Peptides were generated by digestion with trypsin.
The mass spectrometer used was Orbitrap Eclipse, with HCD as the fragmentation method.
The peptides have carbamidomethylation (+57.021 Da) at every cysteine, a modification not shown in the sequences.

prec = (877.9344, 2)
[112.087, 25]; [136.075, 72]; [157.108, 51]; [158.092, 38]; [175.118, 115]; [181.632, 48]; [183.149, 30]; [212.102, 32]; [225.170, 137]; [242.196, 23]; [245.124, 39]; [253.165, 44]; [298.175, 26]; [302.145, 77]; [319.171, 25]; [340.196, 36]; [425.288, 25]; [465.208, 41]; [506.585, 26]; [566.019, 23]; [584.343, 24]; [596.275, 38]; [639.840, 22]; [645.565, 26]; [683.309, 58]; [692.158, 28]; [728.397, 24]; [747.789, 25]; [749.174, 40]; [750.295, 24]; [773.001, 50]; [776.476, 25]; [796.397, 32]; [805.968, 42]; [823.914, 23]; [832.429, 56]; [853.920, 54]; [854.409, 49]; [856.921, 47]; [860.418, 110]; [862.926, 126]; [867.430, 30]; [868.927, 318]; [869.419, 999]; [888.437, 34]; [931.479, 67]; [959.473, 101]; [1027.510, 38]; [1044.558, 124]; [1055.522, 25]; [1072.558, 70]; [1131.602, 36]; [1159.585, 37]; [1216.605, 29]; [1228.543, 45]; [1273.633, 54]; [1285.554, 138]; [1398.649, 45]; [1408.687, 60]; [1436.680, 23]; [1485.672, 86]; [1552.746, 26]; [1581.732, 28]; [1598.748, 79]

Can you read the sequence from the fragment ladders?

The precursor appears at m/z 877.9344 with charge 2+; its neutral mass is 1753.854 Da.

y ions: C-terminus first, starting mass water plus a proton (19.018):
y1 175.118: +156.100 = R
y3 319.171: +144.053 = a gap that may be G + S (this step gives no order)
y 596.275: +277.104 = a gap that may be N + Y (this step gives no order)
y 683.309: +87.034 = S
y 796.397: +113.088 = L/I
y 867.430: +71.033 = A
y 1228.543: +361.113 = a gap that this step does not resolve
y 1285.554: +57.011 = G
y 1398.649: +113.095 = L/I
y 1485.672: +87.023 = S
y 1598.748: +113.076 = L/I
Gap between the last y ion and the whole peptide (MH+): 156.11 = R

b ions read from the N-terminal end; the starting point is a proton (1.007):
b 584.343: +583.336 = a gap that this step does not resolve
b 728.397: +144.054 = a gap that may be G + S (this step gives no order)
b 888.437: +160.040 = C(+57.02)
b 959.473: +71.036 = A
b 1072.558: +113.085 = L/I
b 1159.585: +87.027 = S
b 1216.605: +57.020 = G
b 1273.633: +57.028 = G
b 1436.680: +163.047 = Y
(MH+ - H2O) less the final b ion: 300.17 = a gap that this step does not resolve

From b 584.343, y 1228.543 and the neutral mass: 57.02 = G

The steps fix RLSLGG(144.054 Da)CALSGGY(144.053 Da)R, where a mass stands for residues that they leave open. Mass does not tell L from I, so L stands for either.

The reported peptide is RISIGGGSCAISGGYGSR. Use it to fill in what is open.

144.054 Da is GS, whose residues add up to 144.053.
144.053 Da is GS, whose residues add up to 144.053.
Whole peptide: calculated 1753.853 Da, measured 1753.854.

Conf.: very high
Peak labels: 175.118 y1, 319.171 y3, 596.275 y6, 683.309 y7, 796.397 y8, 867.430 y9, 1228.543 y13, 1285.554 y14, 1398.649 y15, 1485.672 y16, 1598.748 y17, 584.343 b6, 728.397 b8, 888.437 b9, 959.473 b10, 1072.558 b11, 1159.585 b12, 1216.605 b13, 1273.633 b14, 1436.680 b15, 157.108 y1-H2O, 158.092 y1-NH3, 245.124 y2-NH3, 302.145 y3-NH3, 465.208 y4-NH3, 1581.732 y17-NH3, 253.165 b2-NH3, 340.196 b3-NH3, 1055.522 b11-NH3, 242.196 a2, 931.479 a10, 1044.558 a11, 868.927 prec-H2O^2, 869.419 prec-NH3^2, 112.087 imm. R-NH3, 136.075 imm. Y